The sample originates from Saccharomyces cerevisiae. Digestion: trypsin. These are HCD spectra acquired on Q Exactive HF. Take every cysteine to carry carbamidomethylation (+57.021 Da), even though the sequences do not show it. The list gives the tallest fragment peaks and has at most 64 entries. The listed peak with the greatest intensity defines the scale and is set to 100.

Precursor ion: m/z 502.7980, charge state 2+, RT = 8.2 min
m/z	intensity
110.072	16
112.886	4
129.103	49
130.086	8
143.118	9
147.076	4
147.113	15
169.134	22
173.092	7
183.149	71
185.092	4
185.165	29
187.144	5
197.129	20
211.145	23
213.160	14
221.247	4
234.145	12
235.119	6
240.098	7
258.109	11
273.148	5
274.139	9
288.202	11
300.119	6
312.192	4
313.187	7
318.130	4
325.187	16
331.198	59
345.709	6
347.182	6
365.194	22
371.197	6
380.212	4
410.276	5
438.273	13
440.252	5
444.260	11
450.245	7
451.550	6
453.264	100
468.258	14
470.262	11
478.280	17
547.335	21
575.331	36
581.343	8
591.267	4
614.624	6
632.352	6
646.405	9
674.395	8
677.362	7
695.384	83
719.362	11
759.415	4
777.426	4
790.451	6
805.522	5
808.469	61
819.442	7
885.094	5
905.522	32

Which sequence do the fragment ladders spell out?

For the precursor at m/z 502.7980 in charge state 2+, the neutral mass is 1003.581 Da.

y-ion ladder, read starting at the C-terminus, from H2O plus a proton (19.018):
y1 147.113: +128.095 = K
y2 234.145: +87.032 = S
y3 331.198: +97.053 = P
y4 468.258: +137.060 = H
y5 581.343: +113.085 = L/I
y6 695.384: +114.041 = N
y7 808.469: +113.085 = L/I
y8 905.522: +97.053 = P
How far from the last y ion to MH+? 99.07 = V

b ions read from the N-terminal end; the starting point is a proton (1.007):
b2 197.129: +196.122 = a gap, perhaps P + V
b 674.395: +477.266 = an unassigned stretch
From: last b ion; to: whole peptide (MH+ - H2O); difference: 312.18 = a mass that would fit R + R

The peptide assignment is VPINLHPSK, for which the calculated mass is 1003.581 Da. These steps cannot tell L from I.

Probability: 99%
Peak assignments: 453.26 (y8^2), 695.38 (y6), 183.15 (internal-PI-28), 808.47 (y7), 331.20 (y3), 129.10 (y1-18), 575.33 (internal-PINLH), 905.52 (y8), 211.15 (internal-PI), 365.19 (internal-NLH), 169.13 (a2), 197.13 (b2), 478.28 (internal-INLH), 110.07 (Imm-H), 325.19 (internal-PIN), 147.11 (y1), 468.26 (y4), 438.27 (internal-PINL), 234.15 (y2), 444.26 (y8-18^2), 646.41 (a6), 581.34 (y5), 130.09 (y1-17), 674.40 (b6), 313.19 (y3-18), 450.25 (y4-18), 235.12 (internal-HP), 790.45 (y7-18), 185.09 (internal-PS)